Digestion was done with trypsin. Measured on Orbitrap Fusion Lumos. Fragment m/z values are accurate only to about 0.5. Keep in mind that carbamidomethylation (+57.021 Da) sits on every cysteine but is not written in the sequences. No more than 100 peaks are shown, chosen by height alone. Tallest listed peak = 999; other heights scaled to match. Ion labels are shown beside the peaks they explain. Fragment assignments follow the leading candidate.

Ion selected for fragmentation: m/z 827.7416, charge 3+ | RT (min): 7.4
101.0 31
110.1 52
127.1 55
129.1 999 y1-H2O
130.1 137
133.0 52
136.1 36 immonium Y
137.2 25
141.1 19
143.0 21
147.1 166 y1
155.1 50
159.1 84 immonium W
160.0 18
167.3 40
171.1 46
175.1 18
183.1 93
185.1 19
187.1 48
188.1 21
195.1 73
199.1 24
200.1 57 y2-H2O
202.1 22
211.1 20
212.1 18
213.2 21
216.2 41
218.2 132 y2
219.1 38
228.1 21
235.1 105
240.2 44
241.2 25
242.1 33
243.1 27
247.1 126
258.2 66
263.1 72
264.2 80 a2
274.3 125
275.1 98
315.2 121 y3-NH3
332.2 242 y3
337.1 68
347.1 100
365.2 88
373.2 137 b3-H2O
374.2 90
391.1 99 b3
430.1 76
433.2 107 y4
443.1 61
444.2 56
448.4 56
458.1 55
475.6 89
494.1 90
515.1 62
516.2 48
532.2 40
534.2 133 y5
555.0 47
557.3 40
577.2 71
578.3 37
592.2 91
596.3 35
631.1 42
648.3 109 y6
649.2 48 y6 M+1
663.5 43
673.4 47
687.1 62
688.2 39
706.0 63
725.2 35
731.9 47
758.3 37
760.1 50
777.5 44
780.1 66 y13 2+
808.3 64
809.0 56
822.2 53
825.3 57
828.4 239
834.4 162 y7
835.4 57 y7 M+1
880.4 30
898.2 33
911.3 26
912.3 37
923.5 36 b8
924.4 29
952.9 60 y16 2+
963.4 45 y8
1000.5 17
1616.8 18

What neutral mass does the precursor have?
2480.203 Da. Working: subtract the proton mass 1.00728 from the m/z, then multiply by 3.

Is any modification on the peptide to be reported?
No modifications to list.

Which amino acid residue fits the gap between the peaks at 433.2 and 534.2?
That is a gap of 101.0, so it matches threonine (T) (residue mass 101.0).

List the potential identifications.
KYVSVCEGPLKEQEWNTTNAK
Confidence: confident, 99%

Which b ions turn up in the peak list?
b3 and b8.